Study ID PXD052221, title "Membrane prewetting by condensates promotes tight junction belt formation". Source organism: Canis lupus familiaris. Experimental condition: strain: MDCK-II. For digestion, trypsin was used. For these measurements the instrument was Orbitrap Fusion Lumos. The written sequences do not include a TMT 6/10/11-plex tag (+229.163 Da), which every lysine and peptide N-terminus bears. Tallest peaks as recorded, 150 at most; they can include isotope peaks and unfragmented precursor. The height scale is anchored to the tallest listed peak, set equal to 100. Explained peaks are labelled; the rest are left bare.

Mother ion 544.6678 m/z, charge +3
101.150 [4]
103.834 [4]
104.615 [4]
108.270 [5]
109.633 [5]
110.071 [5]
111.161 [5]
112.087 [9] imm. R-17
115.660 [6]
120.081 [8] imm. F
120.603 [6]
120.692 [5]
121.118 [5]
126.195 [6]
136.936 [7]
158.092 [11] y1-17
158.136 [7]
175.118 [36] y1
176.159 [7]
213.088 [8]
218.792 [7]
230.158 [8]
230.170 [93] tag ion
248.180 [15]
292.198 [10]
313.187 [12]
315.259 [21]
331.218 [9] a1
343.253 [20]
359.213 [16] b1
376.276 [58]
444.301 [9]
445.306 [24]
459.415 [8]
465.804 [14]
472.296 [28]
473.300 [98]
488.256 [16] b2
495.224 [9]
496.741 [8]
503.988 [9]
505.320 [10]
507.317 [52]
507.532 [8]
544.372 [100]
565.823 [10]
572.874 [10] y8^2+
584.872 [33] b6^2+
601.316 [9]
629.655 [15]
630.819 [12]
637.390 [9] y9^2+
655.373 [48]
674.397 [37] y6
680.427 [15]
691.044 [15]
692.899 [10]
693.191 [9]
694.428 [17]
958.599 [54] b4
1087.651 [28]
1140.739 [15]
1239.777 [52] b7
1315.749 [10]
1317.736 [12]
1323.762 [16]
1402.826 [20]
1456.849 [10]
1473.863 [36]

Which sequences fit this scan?
EELKPIAFAR [high]